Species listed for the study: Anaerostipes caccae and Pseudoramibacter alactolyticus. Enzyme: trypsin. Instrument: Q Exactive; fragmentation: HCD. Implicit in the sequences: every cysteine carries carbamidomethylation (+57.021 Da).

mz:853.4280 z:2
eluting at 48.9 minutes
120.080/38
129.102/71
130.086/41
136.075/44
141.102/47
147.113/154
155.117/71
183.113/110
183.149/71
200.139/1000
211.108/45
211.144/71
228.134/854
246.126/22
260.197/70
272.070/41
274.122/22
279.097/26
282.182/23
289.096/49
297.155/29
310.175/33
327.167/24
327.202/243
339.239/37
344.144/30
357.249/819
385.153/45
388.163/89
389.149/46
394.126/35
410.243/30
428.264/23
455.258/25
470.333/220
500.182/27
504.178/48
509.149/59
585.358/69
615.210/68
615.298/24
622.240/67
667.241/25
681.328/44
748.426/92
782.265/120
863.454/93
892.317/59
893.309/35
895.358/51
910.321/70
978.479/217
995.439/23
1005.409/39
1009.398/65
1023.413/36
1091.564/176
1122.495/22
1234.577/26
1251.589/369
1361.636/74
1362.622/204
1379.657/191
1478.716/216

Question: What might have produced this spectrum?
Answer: {"NIVQCLDDYDIPLK": "secure"}

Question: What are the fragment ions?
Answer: {"200.139": "a2", "228.134": "b2", "357.249": "y3", "1251.589": "y10", "327.202": "b3", "470.333": "y4", "978.479": "y8", "1478.716": "y12", "1362.622": "y11-NH3", "1379.657": "y11", "1091.564": "y9", "147.113": "y1", "863.454": "y7", "748.426": "y6", "388.163": "internal VQC", "1361.636": "y11-H2O", "183.149": "internal IP-CO", "211.144": "internal IP", "129.102": "y1-H2O", "260.197": "y2", "585.358": "y5", "509.149": "internal DDYD", "289.096": "internal QC", "504.178": "internal CLDD", "389.149": "internal CLD", "211.108": "b2-NH3", "136.075": "imm. Y", "681.328": "y11-H2O 2+", "130.086": "y1-NH3", "339.239": "y3-H2O", "394.126": "internal DDY", "310.175": "b3-NH3", "344.144": "internal LDD", "1234.577": "y10-NH3", "279.097": "internal DY", "455.258": "b4", "615.298": "b5", "274.122": "internal CL", "246.126": "internal CL-CO"}

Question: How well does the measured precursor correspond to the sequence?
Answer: The mass error is +1.3 ppm, as the calculated m/z is 853.4269.